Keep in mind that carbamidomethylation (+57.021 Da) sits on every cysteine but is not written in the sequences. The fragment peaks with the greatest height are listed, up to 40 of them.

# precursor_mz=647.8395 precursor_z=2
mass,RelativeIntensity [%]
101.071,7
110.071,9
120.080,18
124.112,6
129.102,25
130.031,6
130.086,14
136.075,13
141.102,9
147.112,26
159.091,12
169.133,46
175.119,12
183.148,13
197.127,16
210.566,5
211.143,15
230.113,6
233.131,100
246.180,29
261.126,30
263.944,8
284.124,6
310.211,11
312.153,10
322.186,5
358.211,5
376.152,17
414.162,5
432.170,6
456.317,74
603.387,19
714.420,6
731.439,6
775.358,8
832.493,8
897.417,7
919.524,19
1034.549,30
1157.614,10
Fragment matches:
101.071  imm(Q)
120.080  imm(F)
129.102  y1-H2O+
130.086  y1-NH3+
147.112  y1+
183.148  internal PI-CO
197.127  b2-CH4SO+
211.143  internal PI
230.113  internal TQ
233.131  a2+
246.180  y2+
261.126  b2+
310.211  internal PIV
312.153  b3-CH4SO+
358.211  internal FPI
376.152  b3+
432.170  internal DSTQ
456.317  y4+
603.387  y5+
714.420  y6-NH3+
731.439  y6+
775.358  b7-CH4SO+
832.493  y7+
919.524  y8+
1034.549  y9+
Proposed peptide: M[Oxidation]LDSTQFPIVK (0.99)
Mass error: +0.4 ppm; Cleavages seen: 8 of 10; Precursor neutral mass: 1293.664 Da; Residues whose order the peaks leave open: M1-L2, P8-I9

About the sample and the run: Enzymatic digestion was performed using trypsin. The instrument used was Q Exactive HF-X.